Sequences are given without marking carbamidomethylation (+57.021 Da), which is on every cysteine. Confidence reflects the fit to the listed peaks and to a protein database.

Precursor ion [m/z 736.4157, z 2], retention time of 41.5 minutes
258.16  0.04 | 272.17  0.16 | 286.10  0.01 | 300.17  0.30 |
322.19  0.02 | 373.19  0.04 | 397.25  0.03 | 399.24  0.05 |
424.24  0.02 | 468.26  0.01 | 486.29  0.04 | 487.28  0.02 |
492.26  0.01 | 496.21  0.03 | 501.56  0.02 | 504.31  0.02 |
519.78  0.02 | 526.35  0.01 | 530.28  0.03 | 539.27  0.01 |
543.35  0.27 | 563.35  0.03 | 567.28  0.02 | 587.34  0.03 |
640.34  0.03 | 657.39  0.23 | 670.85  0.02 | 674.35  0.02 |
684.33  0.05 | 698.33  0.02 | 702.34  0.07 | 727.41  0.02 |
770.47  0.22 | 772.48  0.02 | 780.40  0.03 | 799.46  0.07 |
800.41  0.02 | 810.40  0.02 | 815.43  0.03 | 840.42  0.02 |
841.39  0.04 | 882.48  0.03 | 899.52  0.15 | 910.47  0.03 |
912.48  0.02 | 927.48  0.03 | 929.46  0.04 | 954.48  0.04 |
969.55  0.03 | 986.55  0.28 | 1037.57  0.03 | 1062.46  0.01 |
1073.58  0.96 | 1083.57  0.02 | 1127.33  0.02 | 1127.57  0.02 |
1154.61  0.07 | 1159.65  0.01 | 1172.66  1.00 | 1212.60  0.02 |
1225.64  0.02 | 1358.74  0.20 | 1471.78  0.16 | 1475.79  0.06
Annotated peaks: 543.35 y5; 657.39 y6 +N; 770.47 y7 +L; 899.52 y8 +E; 986.55 y9 +S; 1073.58 y10 +S; 1172.66 y11 +V; 1358.74 y12 +W; 300.17 b2 +IW; 399.24 b3 +V; 702.34 b6 +SSE; 815.43 b7 +L; 929.46 b8 +N; 882.48 y8-NH3; 670.85 y12-H2O++; 468.26 b4-H2O; 684.33 b6-H2O; 272.17 a2; 674.35 a6; 727.41 parent-H2O++; 373.19 int(WVS)
Interpretation: IWVSSELNPSIVK (70%); IWVSSEINPSIVK (30%)
The I/L forms fit the peaks equally well.

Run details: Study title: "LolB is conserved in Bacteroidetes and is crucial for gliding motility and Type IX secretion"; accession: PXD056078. Taxon: Flavobacterium johnsoniae. Proteins were cut into peptides with trypsin. Analysis was carried out on timsTOF Pro.